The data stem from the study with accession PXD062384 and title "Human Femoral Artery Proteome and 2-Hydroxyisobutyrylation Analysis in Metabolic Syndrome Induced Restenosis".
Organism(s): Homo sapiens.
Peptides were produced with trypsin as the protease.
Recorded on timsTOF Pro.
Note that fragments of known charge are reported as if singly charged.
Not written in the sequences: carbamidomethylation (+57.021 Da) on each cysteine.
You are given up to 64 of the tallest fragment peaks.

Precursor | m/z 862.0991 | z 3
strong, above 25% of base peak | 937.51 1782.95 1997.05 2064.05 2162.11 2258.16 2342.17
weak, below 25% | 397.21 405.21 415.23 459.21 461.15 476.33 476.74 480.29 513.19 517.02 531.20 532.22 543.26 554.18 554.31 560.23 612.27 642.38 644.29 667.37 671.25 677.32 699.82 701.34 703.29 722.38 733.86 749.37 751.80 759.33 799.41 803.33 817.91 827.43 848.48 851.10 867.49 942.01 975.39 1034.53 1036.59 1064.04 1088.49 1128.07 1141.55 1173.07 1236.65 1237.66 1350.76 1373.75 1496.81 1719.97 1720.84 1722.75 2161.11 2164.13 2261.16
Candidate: LESEEDVSQAFLEAVAEEKPHVK
Confidence in the match: 0.99
Modified residues: none
Chemical formula: C113H178N28O41
Monoisotopic mass: 2583.2704 Da
From protein: Myosin light chain kinase, smooth muscle (MYLK, Q15746)
Residues: 1786-1808
Precursor neutral mass: 2583.275 Da
Annotated peaks:
y4 480.29
y8 937.51
y9 +V 1036.59
y10(2+) +A 554.31
y11 +E 1236.65
y13 +FL 1496.81
y16 +SQA 1782.95
y18 +DV 1997.05
y20(2+) +EE 1128.07
y21 +S 2342.17
b4 459.21
b6 +ED 703.29
b10 1088.49
y7-H2O 848.48
int SEED 461.15